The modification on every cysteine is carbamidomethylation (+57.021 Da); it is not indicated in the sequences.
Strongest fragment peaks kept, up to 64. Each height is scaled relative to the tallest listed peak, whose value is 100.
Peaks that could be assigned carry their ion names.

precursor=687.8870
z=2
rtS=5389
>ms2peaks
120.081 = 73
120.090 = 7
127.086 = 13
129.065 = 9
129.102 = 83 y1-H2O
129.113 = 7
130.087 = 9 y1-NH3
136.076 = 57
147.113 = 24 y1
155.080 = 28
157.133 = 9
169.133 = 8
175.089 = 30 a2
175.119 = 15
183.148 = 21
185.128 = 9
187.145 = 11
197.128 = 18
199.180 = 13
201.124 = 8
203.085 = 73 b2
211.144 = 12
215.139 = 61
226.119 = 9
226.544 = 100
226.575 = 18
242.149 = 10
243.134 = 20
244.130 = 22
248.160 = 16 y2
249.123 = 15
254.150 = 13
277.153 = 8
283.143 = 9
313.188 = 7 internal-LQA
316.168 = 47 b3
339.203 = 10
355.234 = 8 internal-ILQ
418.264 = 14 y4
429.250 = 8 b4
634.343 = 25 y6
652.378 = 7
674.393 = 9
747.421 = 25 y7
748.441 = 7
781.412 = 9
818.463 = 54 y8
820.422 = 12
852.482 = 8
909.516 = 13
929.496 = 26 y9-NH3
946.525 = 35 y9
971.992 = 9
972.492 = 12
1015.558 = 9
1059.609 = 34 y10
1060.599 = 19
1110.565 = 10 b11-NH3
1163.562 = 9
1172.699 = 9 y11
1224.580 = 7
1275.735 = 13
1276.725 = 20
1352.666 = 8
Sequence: MAILQALSEGITK - secure
Matched intensity: 41%
Bond coverage: 9 of 12
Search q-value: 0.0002
Taxon: Fervidobacterium pennivorans
Neutral mass: 1373.759 Da

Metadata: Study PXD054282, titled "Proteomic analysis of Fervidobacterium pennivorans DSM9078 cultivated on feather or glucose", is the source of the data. organism=Fervidobacterium pennivorans DSM 9078. The sample: strain: DSM 9078; genome: CP003260. Proteolysis: trypsin. Instrument used: Orbitrap Exploris 480.